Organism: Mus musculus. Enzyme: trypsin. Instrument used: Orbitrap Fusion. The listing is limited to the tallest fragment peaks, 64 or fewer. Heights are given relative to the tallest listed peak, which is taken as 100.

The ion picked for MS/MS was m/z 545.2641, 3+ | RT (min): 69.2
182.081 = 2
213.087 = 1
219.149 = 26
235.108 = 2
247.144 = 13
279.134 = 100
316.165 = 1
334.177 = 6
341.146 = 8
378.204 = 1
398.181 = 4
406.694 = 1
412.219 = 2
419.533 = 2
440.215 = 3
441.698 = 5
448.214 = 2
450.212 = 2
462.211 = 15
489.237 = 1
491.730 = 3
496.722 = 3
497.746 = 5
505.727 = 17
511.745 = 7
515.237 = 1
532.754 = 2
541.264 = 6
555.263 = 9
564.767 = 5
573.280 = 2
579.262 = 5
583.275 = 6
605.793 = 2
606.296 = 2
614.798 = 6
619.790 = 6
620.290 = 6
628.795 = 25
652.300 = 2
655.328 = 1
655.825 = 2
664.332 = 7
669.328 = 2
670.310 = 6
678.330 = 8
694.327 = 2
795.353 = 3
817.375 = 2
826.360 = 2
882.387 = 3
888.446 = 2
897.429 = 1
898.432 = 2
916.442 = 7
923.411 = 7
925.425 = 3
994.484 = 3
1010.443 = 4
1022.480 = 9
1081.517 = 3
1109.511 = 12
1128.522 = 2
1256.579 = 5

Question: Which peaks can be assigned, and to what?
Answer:
m/z 279.134: y2
m/z 219.149: a2
m/z 628.795: b12(2+)
m/z 247.144: b2
m/z 678.330: b13(2+)
m/z 341.146: int(PDQ)
m/z 916.442: b9
m/z 620.290: b12-H2O(2+) iso1
m/z 583.275: int(PGPHGH)
m/z 334.177: b3
m/z 619.790: b12-H2O(2+)
m/z 1256.579: b12
m/z 564.767: b11(2+)
m/z 440.215: int(PDQV)
m/z 669.328: b13-H2O(2+)
m/z 235.108: int(FS)
m/z 182.081: y1
m/z 1128.522: b11
m/z 898.432: b9-H2O
m/z 694.327: y13(2+)
m/z 888.446: a9
m/z 378.204: y3
m/z 489.237: y4-NH3
m/z 316.165: b3-H2O
m/z 213.087: int(PD)

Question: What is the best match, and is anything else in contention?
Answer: VFSPGPHGHPDQVPY
Conf.: confident, 99%
Alternatives: n/a

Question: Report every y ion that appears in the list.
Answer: y1, y2, y3 and y13.

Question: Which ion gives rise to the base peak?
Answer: The peak at m/z 279.134 is the ion y2, which here means the last 2 residues (PY), charge 1+.

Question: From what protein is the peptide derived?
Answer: Gag-Pol polyprotein (A0A240FAT1), residues 68 to 82; it is shared, with other genes numbering 12.